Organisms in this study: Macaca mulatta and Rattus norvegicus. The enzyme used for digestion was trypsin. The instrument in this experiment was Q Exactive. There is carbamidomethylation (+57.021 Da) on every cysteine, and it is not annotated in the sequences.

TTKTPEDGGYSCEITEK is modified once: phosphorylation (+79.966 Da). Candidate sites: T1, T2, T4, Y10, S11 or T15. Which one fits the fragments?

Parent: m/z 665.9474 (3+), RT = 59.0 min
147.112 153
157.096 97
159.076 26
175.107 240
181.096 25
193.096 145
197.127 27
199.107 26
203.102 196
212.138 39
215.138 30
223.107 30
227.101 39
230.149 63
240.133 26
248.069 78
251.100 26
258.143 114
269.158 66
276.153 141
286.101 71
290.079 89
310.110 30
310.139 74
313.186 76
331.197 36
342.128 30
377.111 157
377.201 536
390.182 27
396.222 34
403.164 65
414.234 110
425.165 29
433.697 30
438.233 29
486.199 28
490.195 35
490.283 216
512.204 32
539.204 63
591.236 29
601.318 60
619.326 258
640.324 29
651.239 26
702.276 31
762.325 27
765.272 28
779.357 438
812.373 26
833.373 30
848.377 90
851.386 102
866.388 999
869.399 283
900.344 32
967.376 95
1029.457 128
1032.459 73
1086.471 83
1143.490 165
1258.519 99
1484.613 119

Placement on T4 fits b2 at 203.102 and b3 at 331.197; placement on T2 does not. Putting the modification on T4 matches b2 at 203.102 and b3 at 331.197; putting it on T1 does not. When tested against y8 at 1029.457, y10 at 1143.490 and y13 at 1484.613, the placement at T4 holds and the placement at Y10 does not. The answer is T4, corresponding to TTKT[Phospho]PEDGGYSCEITEK.

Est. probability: 0.95
Annotated peaks:
ion	m/z
y7	866.388
y3	377.201
y6	779.357
b9-98	869.399
y5	619.326
a2	175.107
y4	490.283
b2	203.102
y10	1143.490
int. SCE	377.111
y1	147.112
y2	276.153
y8	1029.457
y13	1484.613
y2-18	258.143
b4-98	414.234
y11	1258.519
b3-18^2	157.096
b9	967.376
y7-18	848.377
int. CE	290.079
y9	1086.471
int. SC	248.069
b3-18	313.186
b10-98	1032.459
int. CEI	403.164
int. TK	230.149
y5-18	601.318
int. PE	227.101
int. TK-18	212.138
b3	331.197
int. SCEI	490.195
b4	512.204
int. IT	215.138
int. YS-28	223.107
int. PED	342.128
y7^2	433.697
b6-98	640.324
int. IT-18	197.127
y6^2	390.182
y6-17	762.325
int. YS	251.100
b8-98	812.373
int. PE-28	199.107